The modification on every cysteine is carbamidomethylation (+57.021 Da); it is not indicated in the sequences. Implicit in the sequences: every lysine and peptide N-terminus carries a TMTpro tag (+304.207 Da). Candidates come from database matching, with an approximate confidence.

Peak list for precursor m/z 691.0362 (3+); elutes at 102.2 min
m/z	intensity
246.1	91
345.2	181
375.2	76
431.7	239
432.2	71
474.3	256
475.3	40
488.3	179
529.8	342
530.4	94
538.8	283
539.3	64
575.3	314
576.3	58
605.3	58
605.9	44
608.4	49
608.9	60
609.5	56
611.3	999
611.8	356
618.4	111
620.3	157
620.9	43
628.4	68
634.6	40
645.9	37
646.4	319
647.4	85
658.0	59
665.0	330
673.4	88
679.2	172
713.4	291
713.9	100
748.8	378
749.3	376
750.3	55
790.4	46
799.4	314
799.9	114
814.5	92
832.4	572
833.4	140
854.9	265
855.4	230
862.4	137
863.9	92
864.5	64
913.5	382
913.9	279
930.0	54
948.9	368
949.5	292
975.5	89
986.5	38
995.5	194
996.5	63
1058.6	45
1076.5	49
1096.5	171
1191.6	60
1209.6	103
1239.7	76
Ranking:
- AGANMILTYWATEVAR	0.99
Elemental formula: C87[13C]7H148N22[15N]2O26S
Calculated mass: 2070.0893 Da
Intensity explained: 72%
Backbone bonds with an ion: 12 of 15
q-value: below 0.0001
Interpreted peaks:
246.1: y2
345.2: y3
474.3: y4
475.3: y4 isotope
488.3: b7(2+)
529.8: b8-H2O(2+)
538.8: b8(2+)
575.3: y5
576.3: y5 isotope
605.3: y10(2+)
611.3: b9-H2O(2+)
618.4: b4
620.3: b9(2+)
628.4: y6-H2O
646.4: y6
647.4: y6 isotope
713.4: b10(2+)
748.8: b11(2+)
749.3: b5
750.3: b5 isotope
790.4: b12-H2O(2+)
799.4: b12(2+)
814.5: y7-H2O
832.4: y7
833.4: y7 isotope
854.9: b13-H2O(2+)
862.4: b6
863.9: b13(2+)
913.5: b14(2+)
948.9: b15(2+)
975.5: b7
995.5: y8
996.5: y8 isotope
1058.6: b8-H2O
1076.5: b8
1096.5: y9
1191.6: y10-H2O
1209.6: y10
1239.7: b9

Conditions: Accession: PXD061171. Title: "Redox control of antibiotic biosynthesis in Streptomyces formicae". This sample is of Streptomyces formicae origin. Experimental condition: material: whole-cell biomass; medium: SFM agar; time: 5 days growth. The protein sample was treated with trypsin for digestion. Spectra were acquired by CID fragmentation; the instrument was Orbitrap Eclipse. Expect fragment mass errors of up to 0.5 m/z.